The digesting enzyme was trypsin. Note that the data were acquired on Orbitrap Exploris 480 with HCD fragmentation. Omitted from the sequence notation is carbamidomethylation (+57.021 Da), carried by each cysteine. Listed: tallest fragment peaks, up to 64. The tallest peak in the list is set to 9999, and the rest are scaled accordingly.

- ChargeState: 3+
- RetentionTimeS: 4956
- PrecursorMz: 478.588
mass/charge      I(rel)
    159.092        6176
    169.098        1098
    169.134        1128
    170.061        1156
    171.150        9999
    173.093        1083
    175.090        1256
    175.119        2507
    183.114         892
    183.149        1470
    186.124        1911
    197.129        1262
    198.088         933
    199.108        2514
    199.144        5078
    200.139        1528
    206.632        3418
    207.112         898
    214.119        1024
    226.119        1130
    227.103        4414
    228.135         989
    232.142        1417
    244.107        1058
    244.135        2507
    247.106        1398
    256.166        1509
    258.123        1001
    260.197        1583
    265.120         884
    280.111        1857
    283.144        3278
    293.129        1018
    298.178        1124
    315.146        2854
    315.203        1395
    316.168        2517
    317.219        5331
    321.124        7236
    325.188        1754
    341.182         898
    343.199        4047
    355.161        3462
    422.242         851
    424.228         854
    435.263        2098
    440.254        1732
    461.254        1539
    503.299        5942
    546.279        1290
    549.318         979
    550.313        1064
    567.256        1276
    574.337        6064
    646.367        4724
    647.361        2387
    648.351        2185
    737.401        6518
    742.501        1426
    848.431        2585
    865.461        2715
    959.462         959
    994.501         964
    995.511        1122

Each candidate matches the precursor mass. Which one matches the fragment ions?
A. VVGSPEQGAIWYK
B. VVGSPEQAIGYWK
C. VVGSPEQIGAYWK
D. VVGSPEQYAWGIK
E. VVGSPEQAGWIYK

Option D: VVGSPEQYAWGIK. b and y ion matches: 8 for A, 8 for B, 8 for C, 12 for D and 8 for E.

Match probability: 0.99
Matched peaks: imm(W) at 159.09, a2 at 171.15, int. PE-CO at 199.11, b2 at 199.14, int. PE at 227.10, int. WG at 244.11, b3 at 256.17, int. AW at 258.12, y2 at 260.20, int. AWG at 315.15, a4 at 315.20, y3 at 317.22, b4-H2O at 325.19, int. VGSP at 341.18, b4 at 343.20, int. PEQ at 355.16, b5-H2O at 422.24, b5 at 440.25, y4 at 503.30, y9++ at 546.28, y5 at 574.34, y6 at 737.40, y7-NH3 at 848.43, y7 at 865.46, y8 at 994.50, y8 13C at 995.51